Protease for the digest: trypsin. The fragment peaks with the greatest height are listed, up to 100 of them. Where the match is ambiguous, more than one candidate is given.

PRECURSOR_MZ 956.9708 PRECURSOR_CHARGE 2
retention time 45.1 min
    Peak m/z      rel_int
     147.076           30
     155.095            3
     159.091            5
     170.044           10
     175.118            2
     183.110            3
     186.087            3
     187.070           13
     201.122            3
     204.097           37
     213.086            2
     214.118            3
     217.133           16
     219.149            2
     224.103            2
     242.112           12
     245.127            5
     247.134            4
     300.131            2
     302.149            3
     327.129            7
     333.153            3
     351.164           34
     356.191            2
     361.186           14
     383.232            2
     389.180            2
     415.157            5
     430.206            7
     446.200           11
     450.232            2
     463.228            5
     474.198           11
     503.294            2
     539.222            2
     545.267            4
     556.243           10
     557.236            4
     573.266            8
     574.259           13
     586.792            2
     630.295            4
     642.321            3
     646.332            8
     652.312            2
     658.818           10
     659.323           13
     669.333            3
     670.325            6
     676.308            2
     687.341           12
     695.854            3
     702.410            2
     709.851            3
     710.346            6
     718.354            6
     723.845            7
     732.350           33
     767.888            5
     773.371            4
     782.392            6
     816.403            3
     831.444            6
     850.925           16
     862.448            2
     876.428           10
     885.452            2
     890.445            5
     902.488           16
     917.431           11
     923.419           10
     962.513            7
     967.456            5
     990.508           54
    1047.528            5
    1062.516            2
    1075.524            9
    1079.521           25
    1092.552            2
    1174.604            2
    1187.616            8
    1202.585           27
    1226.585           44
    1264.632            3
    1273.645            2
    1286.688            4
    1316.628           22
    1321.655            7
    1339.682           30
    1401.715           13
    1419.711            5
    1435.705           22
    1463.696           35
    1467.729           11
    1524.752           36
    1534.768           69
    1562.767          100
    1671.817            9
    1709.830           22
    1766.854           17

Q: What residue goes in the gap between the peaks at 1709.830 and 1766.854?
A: The gap equals 57.024 and corresponds to glycine (G), which has a residue mass of 57.021.

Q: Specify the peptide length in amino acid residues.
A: Its length is 17 residues.

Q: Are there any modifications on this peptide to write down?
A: None.

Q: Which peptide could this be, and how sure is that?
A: SGPFGQIFRPDNFVFGQ, high, 99%

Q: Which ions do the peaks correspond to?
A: 1562.767 = b14 | 1534.768 = a14 | 990.508 = b9 | 1226.585 = y10 | 204.097 = y2 | 1524.752 = y13 | 1463.696 = b13 | 351.164 = y3 | 732.350 = b13++ | 1339.682 = y11 | 147.076 = y1 | 1202.585 = b11 | 1079.521 = y9 | 1316.628 = b12 | 1709.830 = b15 | 1435.705 = a13 | 1766.854 = b16 | 217.133 = int PF-CO | 361.186 = a4 | 187.070 = y2-NH3 | 574.259 = b6 | 659.323 = b12++ 13C | 687.341 = b7 | 242.112 = b3 | 1467.729 = y12 | 446.200 = b5 | 474.198 = int PDNF | 923.419 = y8 | 556.243 = b6-H2O | 876.428 = y15-NH3++ | 658.818 = b12++ | 1671.817 = y14 | 573.266 = int PDNFV | 1321.655 = y11-H2O | 430.206 = int PFGQ | 327.129 = int PDN | 723.845 = b13-NH3++ | 962.513 = a9 | 245.127 = int PF | 557.236 = b6-NH3 | 773.371 = b14-NH3++ | 816.403 = b8-H2O | 669.333 = b7-H2O | 333.153 = y3-H2O | 186.087 = y2-H2O | 214.118 = a3 | 302.149 = int GPF | 224.103 = b3-H2O | 389.180 = b4 | 450.232 = y4 | 213.086 = int PD

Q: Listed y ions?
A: y1, y2, y3, y4, y8, y9, y10, y11, y12, y13 and y14.

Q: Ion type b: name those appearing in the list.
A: b3, b4, b5, b6, b7, b9, b11, b12, b13, b14, b15 and b16.